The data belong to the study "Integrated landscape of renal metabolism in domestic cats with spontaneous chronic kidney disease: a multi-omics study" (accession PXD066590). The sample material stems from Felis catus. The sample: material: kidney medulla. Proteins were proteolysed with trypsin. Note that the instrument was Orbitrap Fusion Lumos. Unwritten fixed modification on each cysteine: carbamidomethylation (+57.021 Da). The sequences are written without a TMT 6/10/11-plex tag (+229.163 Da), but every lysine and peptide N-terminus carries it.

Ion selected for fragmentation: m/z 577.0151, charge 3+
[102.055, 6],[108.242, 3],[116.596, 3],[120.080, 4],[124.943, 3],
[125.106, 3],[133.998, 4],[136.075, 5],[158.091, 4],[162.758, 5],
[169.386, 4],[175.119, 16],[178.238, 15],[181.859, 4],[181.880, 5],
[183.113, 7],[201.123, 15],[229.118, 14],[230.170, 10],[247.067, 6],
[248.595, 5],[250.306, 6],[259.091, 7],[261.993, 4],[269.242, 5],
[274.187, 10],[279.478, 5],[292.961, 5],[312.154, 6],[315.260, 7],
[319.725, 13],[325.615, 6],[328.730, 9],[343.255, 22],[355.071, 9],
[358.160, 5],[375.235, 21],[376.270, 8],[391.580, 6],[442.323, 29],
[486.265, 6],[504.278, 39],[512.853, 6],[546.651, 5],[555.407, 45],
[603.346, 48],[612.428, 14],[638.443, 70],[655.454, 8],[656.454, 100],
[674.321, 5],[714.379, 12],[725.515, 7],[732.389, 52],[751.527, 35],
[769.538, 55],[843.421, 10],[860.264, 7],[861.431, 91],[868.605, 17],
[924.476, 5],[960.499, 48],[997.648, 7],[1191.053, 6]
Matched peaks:
- 175.119: y1
- 274.187: y2
- 375.235: y3
- 504.278: y4
- 603.346: y5
- 732.389: y6
- 861.431: y7
- 960.499: y8
- 343.255: b1
- 442.323: b2
- 555.407: b3
- 656.454: b4
- 769.538: b5
- 868.605: b6
- 997.648: b7
- 158.091: y1-NH3
- 486.265: y4-H2O
- 714.379: y6-H2O
- 843.421: y7-H2O
- 638.443: b4-H2O
- 751.527: b5-H2O
- 315.260: a1
- 183.113: internal-TV-H2O
- 201.123: internal-TV
- 229.118: internal-VE
- 259.091: internal-EE
- 358.160: internal-VEE
- 102.055: imm E
- 230.170: cleaved tag
What it could be:
#1 IVITIVEEVETVR [99%]
PTMs: only the fixed ones | Calculated monoisotopic mass: 1728.0236 Da | Explained intensity: 79% | Bond coverage: 12 of 12 | Source protein: Plectin (PYGM, A0ABI7VTX6) | Protein positions: 3673-3685 | Organism: Felis catus | Precursor neutral mass: 1728.023 Da | Residues the ladder does not order: none